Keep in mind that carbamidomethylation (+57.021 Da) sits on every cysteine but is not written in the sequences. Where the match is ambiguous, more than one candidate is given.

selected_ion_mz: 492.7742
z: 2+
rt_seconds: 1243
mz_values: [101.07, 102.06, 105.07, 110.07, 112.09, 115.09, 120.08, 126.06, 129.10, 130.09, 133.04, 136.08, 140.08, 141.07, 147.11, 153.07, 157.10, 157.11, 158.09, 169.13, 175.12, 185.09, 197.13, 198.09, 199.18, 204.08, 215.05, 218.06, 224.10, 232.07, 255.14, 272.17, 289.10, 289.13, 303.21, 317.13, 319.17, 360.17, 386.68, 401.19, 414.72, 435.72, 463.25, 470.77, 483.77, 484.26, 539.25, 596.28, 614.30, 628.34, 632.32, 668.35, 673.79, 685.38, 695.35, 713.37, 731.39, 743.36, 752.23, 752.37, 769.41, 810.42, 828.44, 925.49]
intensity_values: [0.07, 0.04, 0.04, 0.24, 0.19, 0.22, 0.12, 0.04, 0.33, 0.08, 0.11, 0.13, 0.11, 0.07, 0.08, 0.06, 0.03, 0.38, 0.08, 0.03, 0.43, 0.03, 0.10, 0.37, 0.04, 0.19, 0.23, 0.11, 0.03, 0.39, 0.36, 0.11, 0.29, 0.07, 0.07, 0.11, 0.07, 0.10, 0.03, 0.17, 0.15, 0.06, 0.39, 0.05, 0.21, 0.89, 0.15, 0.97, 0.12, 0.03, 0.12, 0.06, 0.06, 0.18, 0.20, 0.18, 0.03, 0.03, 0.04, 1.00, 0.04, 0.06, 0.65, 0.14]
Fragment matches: {"y1": 175.12, "y2": 272.17, "y5": 632.32, "y6": 731.39, "y7": 828.44, "y7 2+": 414.72, "b5": 614.30, "b6": 713.37, "b7": 810.42, "y1-H2O": 157.11, "y1-NH3": 158.09, "y2-NH3": 255.14, "a6": 685.38, "p-H2O 2+": 483.77, "p-NH3 2+": 484.26, "Imm-R-NH3": 112.09, "Imm-C(cam)": 133.04}
Sequence: RPVTCVPR (prob. 0.99)
Modified residues: only the fixed ones
Molecular formula: C41H73N15O11S
Matched intensity: 37%
Backbone bonds with an ion: 6 of 7
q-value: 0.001
Measured neutral mass: 983.534 Da
Specificity: one end was not made by the enzyme

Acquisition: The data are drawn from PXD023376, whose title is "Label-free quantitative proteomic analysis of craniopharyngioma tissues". The sample material stems from Homo sapiens. Conditions of this sample: material: tumor tissue; clinical group: adamantinomatous craniopharyngioma. Enzyme used for proteolysis: trypsin. Run on Q Exactive Plus, fragmented with HCD.